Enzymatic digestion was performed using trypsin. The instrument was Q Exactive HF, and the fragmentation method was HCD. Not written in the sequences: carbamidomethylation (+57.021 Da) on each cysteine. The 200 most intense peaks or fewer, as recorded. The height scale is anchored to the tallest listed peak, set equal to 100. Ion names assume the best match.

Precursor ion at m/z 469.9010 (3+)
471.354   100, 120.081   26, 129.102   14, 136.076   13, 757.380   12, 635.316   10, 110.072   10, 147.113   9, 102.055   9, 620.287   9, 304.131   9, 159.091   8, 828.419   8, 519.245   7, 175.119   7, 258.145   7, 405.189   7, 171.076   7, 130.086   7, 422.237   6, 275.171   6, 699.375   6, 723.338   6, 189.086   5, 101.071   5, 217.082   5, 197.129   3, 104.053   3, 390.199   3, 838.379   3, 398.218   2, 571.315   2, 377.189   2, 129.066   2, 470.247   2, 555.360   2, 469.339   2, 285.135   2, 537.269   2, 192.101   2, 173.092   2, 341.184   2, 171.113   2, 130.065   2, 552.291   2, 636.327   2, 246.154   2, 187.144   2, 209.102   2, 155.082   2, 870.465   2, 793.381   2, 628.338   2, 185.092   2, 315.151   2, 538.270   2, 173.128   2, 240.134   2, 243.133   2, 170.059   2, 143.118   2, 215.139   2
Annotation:
  147.113 y1+ +K
  275.171 y2+ +Q
  390.199 y3+ +D
  519.245 y4+ +E
  620.287 y5+ +T
  398.218 b3+ +LFH
  129.102 y1-H2O+
  130.086 y1-NH3+
  258.145 y2-NH3+
  552.291 b5-H2O+
  101.071 immonium Q
  102.055 immonium E
  110.072 immonium H
  120.081 immonium F
First choice: LFHATFATEDQK (99%)
PTMs: none | Molecular formula: C64H94N16O20 | Error: -1.3 ppm | Share of listed intensity explained: 30% | Bonds covered: 6 of 11 | Precursor neutral mass: 1406.681 Da | Stretches of unproven order: L1-H3, A4-A7